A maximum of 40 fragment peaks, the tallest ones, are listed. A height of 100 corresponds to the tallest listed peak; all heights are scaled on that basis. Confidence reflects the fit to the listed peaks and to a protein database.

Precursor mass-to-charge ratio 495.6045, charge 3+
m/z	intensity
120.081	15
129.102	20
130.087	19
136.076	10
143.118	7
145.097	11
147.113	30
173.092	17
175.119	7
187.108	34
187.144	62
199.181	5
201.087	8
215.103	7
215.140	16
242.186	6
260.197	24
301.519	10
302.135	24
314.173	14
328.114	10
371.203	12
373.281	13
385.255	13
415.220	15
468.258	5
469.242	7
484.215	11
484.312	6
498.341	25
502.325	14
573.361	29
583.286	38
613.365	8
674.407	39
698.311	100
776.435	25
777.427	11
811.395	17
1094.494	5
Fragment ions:
147.113	y1
260.197	y2
373.281	y3
187.144	y3++
502.325	y4
573.361	y5
674.407	y6
215.103	b2
371.203	b3
468.258	b4
583.286	b5
698.311	b6
811.395	b7
129.102	y1-H2O
130.087	y1-NH3
242.186	y2-H2O
484.312	y4-H2O
187.108	a2
145.097	internal TA-CO
173.092	internal TA
201.087	internal AE
302.135	internal TAE
314.173	internal AEI
328.114	internal PDD
415.220	internal LTAE
484.215	internal RPDD
Peptide matches:
1. DVRPDDLTAEIIK [0.99]
Modified residues: none; Precursor error: +2.3 ppm; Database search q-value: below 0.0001; Residues the ladder does not order: D1-V2
Looks chimeric with: TLYDIPLR, charge 2, m/z 495.79; its peaks: y1 175.119, b2 215.140, y3 385.255, y4 498.341, y5 613.365, y6 776.435

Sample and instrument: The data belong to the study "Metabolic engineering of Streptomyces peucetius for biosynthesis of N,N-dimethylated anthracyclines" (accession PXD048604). Species: Streptomyces peucetius subsp. caesius. Proteolytic enzyme: trypsin. MS instrument: Q Exactive HF | fragmentation: HCD.